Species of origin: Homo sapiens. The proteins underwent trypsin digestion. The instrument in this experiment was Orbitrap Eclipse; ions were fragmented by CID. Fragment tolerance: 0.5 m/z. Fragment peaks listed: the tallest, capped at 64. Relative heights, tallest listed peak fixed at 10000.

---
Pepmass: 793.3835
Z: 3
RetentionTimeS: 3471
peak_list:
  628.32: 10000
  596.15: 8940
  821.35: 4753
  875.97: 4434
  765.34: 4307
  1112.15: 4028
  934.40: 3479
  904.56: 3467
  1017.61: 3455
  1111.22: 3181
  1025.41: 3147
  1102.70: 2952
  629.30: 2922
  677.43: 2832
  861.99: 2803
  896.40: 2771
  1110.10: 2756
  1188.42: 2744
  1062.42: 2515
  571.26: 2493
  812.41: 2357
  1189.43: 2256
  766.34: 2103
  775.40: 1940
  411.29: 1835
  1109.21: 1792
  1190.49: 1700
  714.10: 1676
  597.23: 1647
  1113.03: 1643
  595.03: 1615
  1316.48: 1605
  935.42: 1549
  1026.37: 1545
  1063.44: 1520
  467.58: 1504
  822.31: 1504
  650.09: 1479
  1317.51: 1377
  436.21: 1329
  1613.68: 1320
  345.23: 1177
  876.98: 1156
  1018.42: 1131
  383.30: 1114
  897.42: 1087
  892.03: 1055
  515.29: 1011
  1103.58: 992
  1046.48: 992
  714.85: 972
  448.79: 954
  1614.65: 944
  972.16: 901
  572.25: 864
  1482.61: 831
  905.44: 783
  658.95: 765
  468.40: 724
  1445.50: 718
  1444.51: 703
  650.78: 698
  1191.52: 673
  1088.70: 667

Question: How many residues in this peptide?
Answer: 17 residues.

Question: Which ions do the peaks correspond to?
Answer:
y3 +GLR 345.23
y5 +PE 571.26
y6 +G 628.32
y7 +H 765.34
y7++ 383.30
y8 +M 896.40
y8++ 448.79
y9 +E 1025.41
y10 +Y 1188.42
y11 +Q 1316.48
y11++ 658.95
y12 +Q 1444.51
y15++ +PQL 892.03
y16++ +C(cam) 972.16
b1 +(tmtpro)-M 436.21
b2 +C(cam) 596.15
b4 +PQ 821.35
b4++ 411.29
b5 +L 934.40
b6 +Q 1062.42
b8++ +QY 677.43
b9 +E 1482.61
b10 +M 1613.68
b11++ +H 875.97
b12++ +G 904.56
b14++ +PE 1017.61
b16++ +GL 1102.70
y10++ or y15+++ 595.03
y5 13C 572.25
b2 13C 597.23
y6 13C 629.30
y7 13C 766.34
b4 13C 822.31
y8 13C 897.42
b5 13C 935.42
y9 13C 1026.37
b6 13C 1063.44
y10 13C 1189.43
y11 13C 1317.51
y12 13C 1445.50
b10 13C 1614.65

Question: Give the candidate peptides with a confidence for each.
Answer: {"(tmtpro)-MC(cam)PQLQQYEMHGPEGLR": "99%"}

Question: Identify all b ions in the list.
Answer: b1, b2, b4, b5, b6, b8, b9, b10, b11, b12, b14 and b16.

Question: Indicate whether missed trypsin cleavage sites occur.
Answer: It has none.